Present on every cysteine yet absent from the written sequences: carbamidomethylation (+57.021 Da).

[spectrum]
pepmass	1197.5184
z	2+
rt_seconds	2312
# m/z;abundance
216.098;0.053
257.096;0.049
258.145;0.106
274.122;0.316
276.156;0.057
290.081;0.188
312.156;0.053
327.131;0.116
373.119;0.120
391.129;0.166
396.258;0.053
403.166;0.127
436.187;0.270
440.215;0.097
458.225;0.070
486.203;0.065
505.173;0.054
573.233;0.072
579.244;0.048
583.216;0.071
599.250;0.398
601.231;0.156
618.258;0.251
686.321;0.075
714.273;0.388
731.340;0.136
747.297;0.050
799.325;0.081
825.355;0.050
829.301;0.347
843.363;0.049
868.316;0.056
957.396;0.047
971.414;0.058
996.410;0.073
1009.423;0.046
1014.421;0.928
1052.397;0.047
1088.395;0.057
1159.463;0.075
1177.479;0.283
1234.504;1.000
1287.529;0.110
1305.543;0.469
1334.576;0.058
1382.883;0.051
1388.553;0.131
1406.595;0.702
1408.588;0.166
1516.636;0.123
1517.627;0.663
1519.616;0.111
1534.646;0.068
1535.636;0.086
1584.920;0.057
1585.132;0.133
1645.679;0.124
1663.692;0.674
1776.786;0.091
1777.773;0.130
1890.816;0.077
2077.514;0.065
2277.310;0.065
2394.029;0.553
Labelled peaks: 276.156 y2 +EK, 436.187 y3 +C, 599.250 y4 +Y, 714.273 y5 +D, 829.301 y6 +D, 957.396 y7 +K, 1014.421 y8 +G, 1177.479 y9 +Y, 1234.504 y10 +G, 1305.543 y11 +A, 1406.595 y12 +T, 1534.646 y13 +Q, 1663.692 y14 +E, 1776.786 y15 +L, 1890.816 y16 +N, 274.122 b2 +LC, 403.166 b3 +E, 618.258 b5 +TN, 731.340 b6 +L, 258.145 y2-H2O, 996.410 y8-H2O, 1159.463 y9-H2O, 1287.529 y11-H2O, 1516.636 y13-H2O, 1517.627 y13-NH3, 1645.679 y14-H2O, 486.203 b4-H2O, 601.231 b5-NH3, 843.363 b7-NH3, 971.414 b8-NH3, 1777.773 b16-H2O, 2394.029 precursor, 216.098 int(TN), 290.081 int(CE), 373.119 int(CET-H2O), 391.129 int(CET), 458.225 int(ETNL), 505.173 int(CETN), 1535.636 y13 isotope
Proposed peptide: LCETNLEQTAGYGKDDYCEK 0.99
Mods: only the fixed ones; Bond coverage: 17 of 19; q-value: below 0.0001; Protein match: Aminotransferase class V-fold PLP-dependent enzyme (FUT82_07715, A0A0B7GV82); Measured neutral mass: 2393.022 Da; Residues whose order the peaks leave open: L1-C2, E19-K20

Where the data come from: Cell pellets lysed in SDS/DTT with heating and sonication, FASP digestion with trypsin, desalted; nanoLC on a 50 cm C18 column with a 90 min gradient; Q Exactive data-dependent top-10 HCD. Sample details: organism: Treponema phagedenis; material: cell pellet. Enzyme: trypsin. Acquired on Q Exactive.